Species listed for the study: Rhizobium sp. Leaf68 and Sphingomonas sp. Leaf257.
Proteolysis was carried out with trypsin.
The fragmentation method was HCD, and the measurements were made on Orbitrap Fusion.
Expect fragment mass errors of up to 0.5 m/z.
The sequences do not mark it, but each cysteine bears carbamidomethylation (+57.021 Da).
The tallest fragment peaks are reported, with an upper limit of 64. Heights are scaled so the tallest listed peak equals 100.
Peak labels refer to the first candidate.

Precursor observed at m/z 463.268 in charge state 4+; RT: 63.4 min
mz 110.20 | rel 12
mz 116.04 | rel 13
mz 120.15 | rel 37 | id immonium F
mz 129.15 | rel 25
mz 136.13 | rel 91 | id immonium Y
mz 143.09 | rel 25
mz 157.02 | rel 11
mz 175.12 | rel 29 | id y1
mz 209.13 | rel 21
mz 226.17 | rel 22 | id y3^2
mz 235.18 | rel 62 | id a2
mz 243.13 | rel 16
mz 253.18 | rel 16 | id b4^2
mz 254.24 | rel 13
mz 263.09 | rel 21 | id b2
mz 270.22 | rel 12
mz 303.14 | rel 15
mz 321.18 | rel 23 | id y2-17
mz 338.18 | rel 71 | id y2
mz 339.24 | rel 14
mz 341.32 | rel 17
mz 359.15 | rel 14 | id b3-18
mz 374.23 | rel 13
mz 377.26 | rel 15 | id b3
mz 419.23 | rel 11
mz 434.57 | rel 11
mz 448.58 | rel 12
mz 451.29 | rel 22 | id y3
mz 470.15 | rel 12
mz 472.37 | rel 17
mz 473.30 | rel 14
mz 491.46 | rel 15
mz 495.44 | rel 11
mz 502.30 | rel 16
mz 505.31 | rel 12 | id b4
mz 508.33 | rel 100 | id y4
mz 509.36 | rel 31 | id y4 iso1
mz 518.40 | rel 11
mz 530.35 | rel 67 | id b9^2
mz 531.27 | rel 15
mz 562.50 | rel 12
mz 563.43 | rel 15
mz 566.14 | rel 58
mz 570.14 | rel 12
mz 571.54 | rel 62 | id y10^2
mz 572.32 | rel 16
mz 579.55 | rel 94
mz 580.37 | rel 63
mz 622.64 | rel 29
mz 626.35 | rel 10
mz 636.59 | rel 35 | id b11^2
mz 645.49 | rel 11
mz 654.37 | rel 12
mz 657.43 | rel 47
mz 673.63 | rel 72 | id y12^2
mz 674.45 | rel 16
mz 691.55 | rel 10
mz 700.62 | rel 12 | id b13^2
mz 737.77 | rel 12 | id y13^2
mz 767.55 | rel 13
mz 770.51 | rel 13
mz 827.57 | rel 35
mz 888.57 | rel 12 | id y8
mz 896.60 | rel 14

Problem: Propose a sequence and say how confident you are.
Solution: YVNKGFPRPVLAGIYR (99%)

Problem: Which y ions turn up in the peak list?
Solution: y1, y2, y3, y4, y8, y10, y12 and y13.

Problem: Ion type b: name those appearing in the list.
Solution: b2, b3, b4, b9, b11 and b13.